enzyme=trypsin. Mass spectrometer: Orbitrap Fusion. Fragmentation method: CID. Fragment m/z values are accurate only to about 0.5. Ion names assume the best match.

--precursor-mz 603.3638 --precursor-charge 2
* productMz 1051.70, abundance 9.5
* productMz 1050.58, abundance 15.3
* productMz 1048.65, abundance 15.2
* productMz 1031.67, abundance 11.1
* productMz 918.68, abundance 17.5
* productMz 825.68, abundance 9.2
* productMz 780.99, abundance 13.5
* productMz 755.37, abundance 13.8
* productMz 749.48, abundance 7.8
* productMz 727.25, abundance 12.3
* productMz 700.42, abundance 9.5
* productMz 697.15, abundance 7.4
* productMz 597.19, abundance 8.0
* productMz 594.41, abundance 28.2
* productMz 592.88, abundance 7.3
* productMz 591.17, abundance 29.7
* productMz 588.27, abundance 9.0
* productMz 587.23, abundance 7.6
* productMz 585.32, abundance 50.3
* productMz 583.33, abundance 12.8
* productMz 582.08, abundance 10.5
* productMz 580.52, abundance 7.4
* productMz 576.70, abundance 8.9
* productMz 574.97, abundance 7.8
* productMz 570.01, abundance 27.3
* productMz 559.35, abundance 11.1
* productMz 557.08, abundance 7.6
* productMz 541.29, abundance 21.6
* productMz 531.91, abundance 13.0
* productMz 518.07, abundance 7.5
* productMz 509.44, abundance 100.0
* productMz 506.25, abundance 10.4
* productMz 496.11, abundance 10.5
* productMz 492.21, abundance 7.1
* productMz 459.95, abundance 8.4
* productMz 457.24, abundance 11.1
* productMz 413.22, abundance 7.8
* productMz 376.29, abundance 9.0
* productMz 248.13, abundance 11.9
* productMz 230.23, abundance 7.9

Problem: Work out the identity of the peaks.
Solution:
749.48: y6
457.24: b2 +[TMT6plex]-GK[Acetyl]
755.37: b5 +LGQ
918.68: b6 +Y
1031.67: b7 +I
594.41: precursor-H2O^2

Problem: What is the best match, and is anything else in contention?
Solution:
1. [TMT6plex]-GK[Acetyl]LGQYIR (prob. 0.90)

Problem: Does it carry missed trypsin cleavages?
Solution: No.

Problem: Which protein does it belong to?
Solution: Na(+)/H(+) exchange regulatory cofactor NHE-RF1 (NHERF1, O14745), residues 33 to 40.

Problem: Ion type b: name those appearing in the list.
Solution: b2, b5, b6 and b7.

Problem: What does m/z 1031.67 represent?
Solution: Assignment for m/z 1031.67: b7, i.e. the first 7 residues (GKLGQYI), charge 1+.